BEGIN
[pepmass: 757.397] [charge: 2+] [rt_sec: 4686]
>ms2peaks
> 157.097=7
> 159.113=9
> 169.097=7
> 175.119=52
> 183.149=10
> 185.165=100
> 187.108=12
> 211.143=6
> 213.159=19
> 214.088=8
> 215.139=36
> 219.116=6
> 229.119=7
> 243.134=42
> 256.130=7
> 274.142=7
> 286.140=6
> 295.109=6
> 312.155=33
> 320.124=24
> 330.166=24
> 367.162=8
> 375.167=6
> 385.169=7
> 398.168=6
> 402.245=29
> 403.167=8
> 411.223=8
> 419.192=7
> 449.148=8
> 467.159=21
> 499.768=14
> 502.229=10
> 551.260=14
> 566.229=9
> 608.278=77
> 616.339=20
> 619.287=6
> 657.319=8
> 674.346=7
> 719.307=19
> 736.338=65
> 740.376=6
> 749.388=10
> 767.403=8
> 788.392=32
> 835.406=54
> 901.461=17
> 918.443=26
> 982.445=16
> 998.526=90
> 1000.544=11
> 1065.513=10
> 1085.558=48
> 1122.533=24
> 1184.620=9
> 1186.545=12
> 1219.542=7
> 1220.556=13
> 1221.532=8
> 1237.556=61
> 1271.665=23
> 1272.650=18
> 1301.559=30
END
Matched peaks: y1 at 175.119, a2 at 215.139, b2 at 243.134, SVS-H2O internal at 256.130, SVS internal at 274.142, LGD internal at 286.140, b3-H2O at 312.155, b3 at 330.166, y4 at 402.245, b4-H2O at 411.223, y10++ at 499.768, y6 at 616.339, y8 at 788.392, y9 at 901.461, y10 at 998.526, y11 at 1085.558, y12 at 1184.620, y13 at 1271.665
Suggested sequence: IESVSPLGDVN[Deamidated]AGVR (prob. 98%)
Molecular formula: C64H108N18O24 | Calculated monoisotopic mass: 1512.7784 Da | Share of listed intensity explained: 38% | Bonds covered: 9 of 14 | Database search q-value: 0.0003 | Protein match: Riboflavin synthase (ribC, Q1LJW4) | Protein positions: 12-26 | Residues whose order the peaks leave open: I1-E2, G8-D9, V10-N11, A12-V14

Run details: The sample derives from Cupriavidus metallidurans CH34. Sample conditions: medium: Tris-buffered mineral salt medium with sodium gluconate. The sample was digested using trypsin. Recorded with HCD fragmentation (instrument: Orbitrap Exploris 480).